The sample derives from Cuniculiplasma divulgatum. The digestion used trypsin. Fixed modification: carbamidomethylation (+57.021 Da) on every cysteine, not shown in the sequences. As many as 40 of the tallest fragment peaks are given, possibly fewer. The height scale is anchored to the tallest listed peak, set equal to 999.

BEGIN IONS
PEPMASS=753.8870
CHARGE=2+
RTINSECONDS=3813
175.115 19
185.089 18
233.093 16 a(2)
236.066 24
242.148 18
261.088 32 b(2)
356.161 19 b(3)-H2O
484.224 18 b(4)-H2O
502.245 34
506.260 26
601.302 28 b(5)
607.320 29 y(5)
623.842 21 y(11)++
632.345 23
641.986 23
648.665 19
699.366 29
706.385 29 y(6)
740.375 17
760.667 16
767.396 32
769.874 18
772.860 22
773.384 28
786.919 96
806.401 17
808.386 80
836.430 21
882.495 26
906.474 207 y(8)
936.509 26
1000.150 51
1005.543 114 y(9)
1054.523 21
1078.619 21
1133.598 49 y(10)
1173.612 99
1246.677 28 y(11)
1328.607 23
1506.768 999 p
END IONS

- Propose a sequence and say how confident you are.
  EMLQVAEVDFVAR
Posterior probability: 0.99

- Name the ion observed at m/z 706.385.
  mz=706.385; ion=y(6); description=the last 6 residues (VDFVAR), charge 1+

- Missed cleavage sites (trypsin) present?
  There are none.

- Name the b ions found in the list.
  b2 and b5.

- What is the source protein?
  DNA primase DnaG (dnaG, A0A1N5W8K3), residues 231 to 243.